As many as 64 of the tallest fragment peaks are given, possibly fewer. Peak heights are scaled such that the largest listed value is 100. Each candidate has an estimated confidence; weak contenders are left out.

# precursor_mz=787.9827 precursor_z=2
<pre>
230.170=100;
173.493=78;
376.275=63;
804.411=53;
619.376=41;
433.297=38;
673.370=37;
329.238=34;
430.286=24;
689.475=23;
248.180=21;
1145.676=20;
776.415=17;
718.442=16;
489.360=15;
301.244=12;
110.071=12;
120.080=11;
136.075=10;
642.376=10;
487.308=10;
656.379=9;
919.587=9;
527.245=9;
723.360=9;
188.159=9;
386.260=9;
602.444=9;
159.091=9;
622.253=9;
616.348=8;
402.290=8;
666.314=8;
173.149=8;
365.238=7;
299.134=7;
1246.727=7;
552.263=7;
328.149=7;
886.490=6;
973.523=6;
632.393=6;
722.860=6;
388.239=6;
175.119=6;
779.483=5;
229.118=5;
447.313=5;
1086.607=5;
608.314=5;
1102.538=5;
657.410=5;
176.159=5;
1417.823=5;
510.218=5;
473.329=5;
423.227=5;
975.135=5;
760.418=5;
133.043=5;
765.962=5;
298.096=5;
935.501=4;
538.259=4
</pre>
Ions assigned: intact tag 230.17, y(1) 376.28, b(1) 329.24, b(2) 430.29, y(4) 689.48, y(8) 1145.68, y(2) 489.36, a(1) 301.24, b(4) 656.38, y(6) 919.59, y(5)-NH3^2 386.26, y(3) 602.44, a(2) 402.29, y(9) 1246.73, internal-TPE 328.15, b(6) 886.49, b(7) 973.52, b(8) 1086.61
Assignment: (+229.16)-VTPEMVSLLK(+229.16)
Confidence: 0.99
Mods: a TMT 6/10/11-plex tag on the N-terminus and a TMT 6/10/11-plex tag on K10; Chemical formula: C66[13C]8H129N13[15N]2O19S; Matched intensity: 40%; Backbone bonds with an ion: 7 of 9; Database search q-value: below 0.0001
Likely co-fragmented peptide: (+229.16)-SAVEGMPSNLDSEVVWGK(+229.16) [z=3] - b(2) 388.24, y(2) 433.30, b(3) 487.31, b(4) 616.35, y(3) 619.38, b(5) 673.37, y(4) 718.44, b(6) 804.41, b(9) 1102.54

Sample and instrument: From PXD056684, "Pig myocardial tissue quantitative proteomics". The sample under study is from Sus scrofa domesticus. Experimental condition: strain: Large White; material: myocardial tissue. Protein cleavage by trypsin. Recorded with HCD fragmentation (instrument: Orbitrap Fusion).